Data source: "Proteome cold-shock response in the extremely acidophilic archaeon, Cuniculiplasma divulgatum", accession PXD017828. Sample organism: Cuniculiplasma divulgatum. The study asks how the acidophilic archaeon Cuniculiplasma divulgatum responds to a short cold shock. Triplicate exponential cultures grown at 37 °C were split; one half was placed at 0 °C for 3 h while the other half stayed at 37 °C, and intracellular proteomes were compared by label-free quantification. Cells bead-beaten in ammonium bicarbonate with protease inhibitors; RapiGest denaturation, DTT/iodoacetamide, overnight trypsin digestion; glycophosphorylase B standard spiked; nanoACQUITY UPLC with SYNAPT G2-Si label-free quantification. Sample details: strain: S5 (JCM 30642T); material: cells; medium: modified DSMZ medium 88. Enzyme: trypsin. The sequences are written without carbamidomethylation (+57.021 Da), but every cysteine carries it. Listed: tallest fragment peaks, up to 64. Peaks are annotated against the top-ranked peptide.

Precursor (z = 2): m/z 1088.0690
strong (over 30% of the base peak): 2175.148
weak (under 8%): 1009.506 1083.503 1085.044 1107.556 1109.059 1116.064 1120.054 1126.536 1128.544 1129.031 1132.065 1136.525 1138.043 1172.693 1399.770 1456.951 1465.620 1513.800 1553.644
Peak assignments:
1399.770,y13+
1513.800,y14+
2175.148,parent+
Candidate peptides: {"SFTVAGVNPVEMLTGPIDVTK": "60%"}
Neutral mass: 2174.123 Da